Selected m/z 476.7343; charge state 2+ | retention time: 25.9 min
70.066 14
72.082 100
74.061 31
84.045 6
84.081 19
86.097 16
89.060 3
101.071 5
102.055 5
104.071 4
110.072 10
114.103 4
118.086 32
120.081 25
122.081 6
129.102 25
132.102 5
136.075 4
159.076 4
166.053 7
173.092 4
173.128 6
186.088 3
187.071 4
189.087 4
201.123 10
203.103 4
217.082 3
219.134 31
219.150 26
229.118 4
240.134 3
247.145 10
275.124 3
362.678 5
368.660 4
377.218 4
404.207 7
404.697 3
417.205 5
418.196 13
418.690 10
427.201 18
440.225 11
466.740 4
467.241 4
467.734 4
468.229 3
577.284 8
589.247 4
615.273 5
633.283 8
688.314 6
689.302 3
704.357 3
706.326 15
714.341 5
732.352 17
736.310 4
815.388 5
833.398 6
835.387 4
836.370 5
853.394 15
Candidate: VFEHHGQV (0.98)
Mods: none | Chemical formula: C43H61N13O12 | Monoisotopic mass: 951.4563 Da | Intensity explained: 52% | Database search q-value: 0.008 | Stretches of unproven order: H5-Q7
Annotation:
m/z 72.082: immonium V
m/z 84.045: immonium E-H2O
m/z 101.071: immonium Q
m/z 102.055: immonium E
m/z 110.072: immonium H
m/z 118.086: y1
m/z 120.081: immonium F
m/z 186.088: internal GQ
m/z 219.150: a2
m/z 229.118: y2-NH3
m/z 247.145: b2
m/z 275.124: internal HH
m/z 418.196: b7++
m/z 418.690: y7-NH3++
m/z 427.201: y7++
m/z 440.225: y4
m/z 467.734: prec-H2O++
m/z 577.284: y5
m/z 688.314: y6-H2O
m/z 706.326: y6
m/z 835.387: b7
m/z 836.370: y7-NH3
m/z 853.394: y7

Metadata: Sample: Homo sapiens. The study asks how the aminopeptidase ERAP2 shapes the peptide repertoire presented by HLA-B*40:02, an MHC class I allele linked to ankylosing spondylitis. HLA-B*40:02-bound peptides from wild-type and CRISPR ERAP2-knockout C1R-B*40:02 transfectant cells were compared by label-free quantitative LC-MS/MS, with three independent preparations per cell line. Experimental condition: strain: HMy2.C1R transfected with HLA-B*40:02; material: B lymphoblastoid cells; extract: HLA class I-bound peptides (W6/32 immunoaffinity, acid elution). Sample preparation did not include digestion with a protease. Mass spectrometer Q Exactive, fragmentation HCD.